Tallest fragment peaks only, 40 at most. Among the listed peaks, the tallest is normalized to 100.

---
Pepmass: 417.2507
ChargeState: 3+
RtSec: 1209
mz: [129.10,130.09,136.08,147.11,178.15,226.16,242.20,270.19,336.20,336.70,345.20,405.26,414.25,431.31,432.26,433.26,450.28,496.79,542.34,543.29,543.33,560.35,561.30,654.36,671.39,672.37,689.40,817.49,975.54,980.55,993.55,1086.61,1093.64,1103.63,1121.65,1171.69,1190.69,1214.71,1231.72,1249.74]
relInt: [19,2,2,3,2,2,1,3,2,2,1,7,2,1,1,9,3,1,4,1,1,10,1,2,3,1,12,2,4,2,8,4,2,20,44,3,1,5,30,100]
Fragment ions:
ion	m/z
y_1 +K	147.11
y_3 +RK	431.31
y_4 +E	560.35
y_5 +E	689.40
y_5 2+	345.20
y_6 +K	817.49
y_7 +Y	980.55
y_8 +L	1093.64
b_2 +RL	270.19
b_3 +Y	433.26
b_7	975.54
b_8 +K	1103.63
y_1-H2O	129.10
y_1-NH3	130.09
y_4-H2O	542.34
y_4-NH3	543.33
y_5-H2O	671.39
y_5-H2O 2+	336.20
b_5-H2O 2+	336.70
b_8-NH3	1086.61
a_2	242.20
a_3	405.26
p	1249.74
internal-ERK	414.25
internal-KEER	543.29
imm Y	136.08
Rank 1: RLYKEERKK (very high)
PTMs: none
Calculated monoisotopic mass: 1248.7303 Da
Precursor error: +0.0 ppm
Share of listed intensity explained: 68%
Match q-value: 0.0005
Source protein: Ankyrin repeat domain-containing protein 11 (ANKRD11, Q6UB99)

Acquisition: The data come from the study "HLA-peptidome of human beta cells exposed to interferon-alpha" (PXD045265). Species: Homo sapiens. Conditions of this sample: strain: ECN90 beta-cell line; material: pancreatic beta cells; treatment: interferon-alpha; fraction: odd HPLC fractions pool. Proteolytic digestion was not part of the sample preparation. Data acquired on Q Exactive HF.